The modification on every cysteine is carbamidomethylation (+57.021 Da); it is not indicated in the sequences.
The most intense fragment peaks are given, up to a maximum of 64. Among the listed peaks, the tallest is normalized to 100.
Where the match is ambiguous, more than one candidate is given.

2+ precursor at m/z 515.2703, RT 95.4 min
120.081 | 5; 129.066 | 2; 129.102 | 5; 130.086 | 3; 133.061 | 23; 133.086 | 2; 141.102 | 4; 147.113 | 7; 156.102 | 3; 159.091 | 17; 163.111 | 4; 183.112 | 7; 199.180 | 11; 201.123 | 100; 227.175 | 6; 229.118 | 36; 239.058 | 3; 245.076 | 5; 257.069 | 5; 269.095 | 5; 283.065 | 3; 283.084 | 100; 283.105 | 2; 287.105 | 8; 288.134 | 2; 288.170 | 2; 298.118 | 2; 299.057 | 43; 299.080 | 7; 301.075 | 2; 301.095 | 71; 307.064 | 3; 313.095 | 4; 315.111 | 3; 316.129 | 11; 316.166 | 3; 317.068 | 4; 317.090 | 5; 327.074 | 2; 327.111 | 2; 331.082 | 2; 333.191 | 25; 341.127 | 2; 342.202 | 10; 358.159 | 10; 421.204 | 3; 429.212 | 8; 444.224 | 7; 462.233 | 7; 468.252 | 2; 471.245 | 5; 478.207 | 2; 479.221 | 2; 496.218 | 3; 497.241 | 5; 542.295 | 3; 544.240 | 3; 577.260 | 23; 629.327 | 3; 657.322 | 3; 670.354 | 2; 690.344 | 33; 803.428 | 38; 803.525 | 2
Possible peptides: {"WELLQQVN": 0.45}
Ion assignments:
120.081 | 5 [?]; 129.066 | 2 [?]; 129.102 | 5 [?]; 130.086 | 3 [?]; 133.061 | 23 [y1+]; 133.086 | 2 [?]; 141.102 | 4 [?]; 147.113 | 7 [?]; 156.102 | 3 [?]; 159.091 | 17 [Imm-W]; 163.111 | 4 [?]; 183.112 | 7 [?]; 199.180 | 11 [?]; 201.123 | 100 [?]; 227.175 | 6 [?]; 229.118 | 36 [?]; 239.058 | 3 [?]; 245.076 | 5 [?]; 257.069 | 5 [?]; 269.095 | 5 [?]; 283.065 | 3 [?]; 283.084 | 100 [?]; 283.105 | 2 [?]; 287.105 | 8 [?]; 288.134 | 2 [a2+]; 288.170 | 2 [?]; 298.118 | 2 [b2-H2O+]; 299.057 | 43 [?]; 299.080 | 7 [?]; 301.075 | 2 [?]; 301.095 | 71 [?]; 307.064 | 3 [?]; 313.095 | 4 [?]; 315.111 | 3 [?]; 316.129 | 11 [b2+]; 316.166 | 3 [?]; 317.068 | 4 [?]; 317.090 | 5 [?]; 327.074 | 2 [?]; 327.111 | 2 [?]; 331.082 | 2 [?]; 333.191 | 25 [?]; 341.127 | 2 [?]; 342.202 | 10 [?]; 358.159 | 10 [?]; 421.204 | 3 [?]; 429.212 | 8 [b3+]; 444.224 | 7 [?]; 462.233 | 7 [?]; 468.252 | 2 [?]; 471.245 | 5 [?]; 478.207 | 2 [?]; 479.221 | 2 [?]; 496.218 | 3 [?]; 497.241 | 5 [?]; 542.295 | 3 [b4+]; 544.240 | 3 [?]; 577.260 | 23 [?]; 629.327 | 3 [?]; 657.322 | 3 [?]; 670.354 | 2 [b5+]; 690.344 | 33 [?]; 803.428 | 38 [?]; 803.525 | 2 [?]

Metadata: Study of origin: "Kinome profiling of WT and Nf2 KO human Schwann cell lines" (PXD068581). Organism: Homo sapiens. Recorded for this sample: strain: hTERT ipn02.3 2lambda Schwann cell line; material: cultured Schwann cells; genotype: NF2 knockout; clone: NF2 knockout clone 3; medium: DMEM with 10% fetal bovine serum; extract: multiplexed kinase inhibitor bead (MIB) enrichment. Cleaved with trypsin. Recorded with HCD fragmentation (instrument: Q Exactive HF).